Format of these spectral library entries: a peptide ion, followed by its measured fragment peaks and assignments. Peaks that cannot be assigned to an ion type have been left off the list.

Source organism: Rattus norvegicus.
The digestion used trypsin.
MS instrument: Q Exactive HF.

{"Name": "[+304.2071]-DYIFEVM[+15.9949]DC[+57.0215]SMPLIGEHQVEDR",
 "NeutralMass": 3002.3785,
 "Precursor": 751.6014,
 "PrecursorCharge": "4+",
 "peak_mz": [1292.660,696.389,120.081,969.438,972.500,583.305,843.457,1082.522,175.119,783.375,110.071,136.076,420.241,277.118,1423.699,1195.608,668.394,305.214,1071.571,1510.733,211.144,183.149,518.257,944.505,263.070,646.316,1785.789,555.310,290.145],
 "rel_int": [100,78,63,56,50,40,36,30,21,20,15,15,14,13,12,12,11,11,9,9,9,8,6,6,6,6,6,5,5],
 "ion": ["y11","b3","imm F","y8","b5","b2","b4","y9","y1","y6","imm H","imm Y","b1","int. FE","y12","y10","a3","intact tag","b6","y13","int. PL","int. PL-28","y4","a5","int. M[+15.9949]D","y5","y15","a2","y2"]}
Chance of being right: 99%

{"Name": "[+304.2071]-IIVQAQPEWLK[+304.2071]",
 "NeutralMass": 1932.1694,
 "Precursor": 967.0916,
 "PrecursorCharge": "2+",
 "peak_mz": [976.578,418.298,531.382,957.605,451.320,758.509,630.451,829.546,750.483,564.404,390.303,305.214,1175.674,1183.701,1303.733,1402.801,929.611,1104.637,1515.885,1286.708,413.182,730.515,879.526,1482.864,1369.780,503.387,602.456,227.102,801.551,159.092,1341.785,526.266],
 "rel_int": [100,58,48,47,43,40,40,36,27,23,20,16,14,9,9,9,9,8,7,5,5,5,5,4,4,4,4,4,3,3,3,3],
 "ion": ["y5","b1","b2","b6","y1","b4","b3","b5","y3","y2","a1","intact tag","y7","b8","y8","y9","a6","y6","y10","y8-17","int. PEW","a4","y4","b10","b9","a2","a3","int. PE","a5","imm W","a9","int. PEWL"]}
Chance of being right: 99%

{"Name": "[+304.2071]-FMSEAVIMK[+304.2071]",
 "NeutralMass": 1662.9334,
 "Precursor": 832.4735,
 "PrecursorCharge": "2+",
 "peak_mz": [1663.941,969.503,870.434,1082.587,582.360,695.444,451.320,799.398,452.283,583.323,305.214,794.513,1213.628,865.550,1212.665,1081.626,424.288,670.355,941.508,771.404,842.439,994.592,781.383,555.329,642.361,120.081,1054.594,419.159,387.187],
 "rel_int": [100,52,44,33,27,27,26,25,22,12,12,11,11,11,9,9,8,7,6,5,5,4,2,2,2,2,2,1,1],
 "ion": ["precursor","b6","b5","b7","y2","y3","y1","b4","b1","b2","intact tag","y4","b8","y5","y8","y7","a1","b3","a6","a4","a5","y6","b4-18","a2","a3","imm F","a7","int. MSEA","int. SEAV"]}
Chance of being right: 99%